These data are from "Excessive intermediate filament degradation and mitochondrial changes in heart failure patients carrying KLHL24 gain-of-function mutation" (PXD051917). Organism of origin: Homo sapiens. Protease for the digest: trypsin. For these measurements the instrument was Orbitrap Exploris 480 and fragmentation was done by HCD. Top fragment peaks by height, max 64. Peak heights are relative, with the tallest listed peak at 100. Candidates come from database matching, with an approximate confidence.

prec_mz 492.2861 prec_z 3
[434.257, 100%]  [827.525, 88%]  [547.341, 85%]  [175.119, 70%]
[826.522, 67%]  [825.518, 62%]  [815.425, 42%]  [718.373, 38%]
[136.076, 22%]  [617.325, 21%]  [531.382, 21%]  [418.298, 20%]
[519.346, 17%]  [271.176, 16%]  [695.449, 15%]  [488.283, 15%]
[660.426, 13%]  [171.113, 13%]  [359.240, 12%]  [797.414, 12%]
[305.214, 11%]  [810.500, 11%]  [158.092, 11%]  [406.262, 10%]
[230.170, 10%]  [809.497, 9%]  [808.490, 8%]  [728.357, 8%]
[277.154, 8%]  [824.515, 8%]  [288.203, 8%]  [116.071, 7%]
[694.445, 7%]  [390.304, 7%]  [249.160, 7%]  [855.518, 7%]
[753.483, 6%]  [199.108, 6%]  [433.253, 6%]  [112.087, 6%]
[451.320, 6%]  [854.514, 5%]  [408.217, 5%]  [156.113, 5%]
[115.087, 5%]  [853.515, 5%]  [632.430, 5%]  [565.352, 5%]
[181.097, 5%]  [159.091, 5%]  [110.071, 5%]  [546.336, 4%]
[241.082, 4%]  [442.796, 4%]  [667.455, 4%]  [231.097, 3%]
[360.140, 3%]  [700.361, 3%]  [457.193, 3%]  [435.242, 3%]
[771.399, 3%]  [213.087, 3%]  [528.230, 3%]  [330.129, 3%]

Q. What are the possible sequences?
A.
#1 (+304.21)-ELIPTEEALR - 0.99

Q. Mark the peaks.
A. 434.257 b1 | 547.341 b2 | 175.119 y1 | 815.425 y7 | 718.373 y6 | 617.325 y5 | 519.346 a2 | 271.176 y2-NH3 | 488.283 y4 | 660.426 b3 | 171.113 PT-CO internal | 359.240 y3 | 797.414 y7-H2O | 305.214 whole tag | 158.092 y1-NH3 | 406.262 a1 | 288.203 y2 | 199.108 PT internal | 112.087 R-NH3 immonium | 408.217 y7^2 | 632.430 a3 | 181.097 PT-H2O internal | 231.097 TE internal | 360.140 TEE internal | 700.361 y6-H2O | 457.193 PTEE internal | 213.087 TE-H2O internal | 528.230 PTEEA internal | 330.129 EEA internal

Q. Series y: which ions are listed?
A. y1, y2, y3, y4, y5, y6 and y7.

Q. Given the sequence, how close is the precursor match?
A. With a calculated m/z of 492.2861, the error comes to +0.1 ppm.

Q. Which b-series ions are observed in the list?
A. b1, b2 and b3.